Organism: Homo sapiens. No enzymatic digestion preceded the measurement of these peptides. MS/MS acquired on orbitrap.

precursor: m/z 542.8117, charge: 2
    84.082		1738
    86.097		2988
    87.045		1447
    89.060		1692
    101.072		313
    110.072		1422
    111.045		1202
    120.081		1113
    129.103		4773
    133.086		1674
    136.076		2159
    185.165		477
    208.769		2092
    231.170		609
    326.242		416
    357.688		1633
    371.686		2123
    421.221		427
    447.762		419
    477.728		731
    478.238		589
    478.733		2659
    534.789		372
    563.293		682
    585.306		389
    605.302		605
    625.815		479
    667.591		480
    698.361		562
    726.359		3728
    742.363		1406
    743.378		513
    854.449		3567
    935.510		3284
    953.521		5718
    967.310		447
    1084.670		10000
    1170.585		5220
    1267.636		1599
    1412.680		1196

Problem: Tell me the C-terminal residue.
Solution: Leucine or isoleucine, L/I.

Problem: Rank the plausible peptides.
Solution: VRSGYYKVL (very high)

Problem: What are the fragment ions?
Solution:
84.082 immonium K-NH3
86.097 immonium L/I
136.076 immonium Y
231.170 y2
563.293 b5
698.361 a6
726.359 b6
854.449 b7
935.510 b8-H2O
953.521 b8

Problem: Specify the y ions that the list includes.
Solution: y2.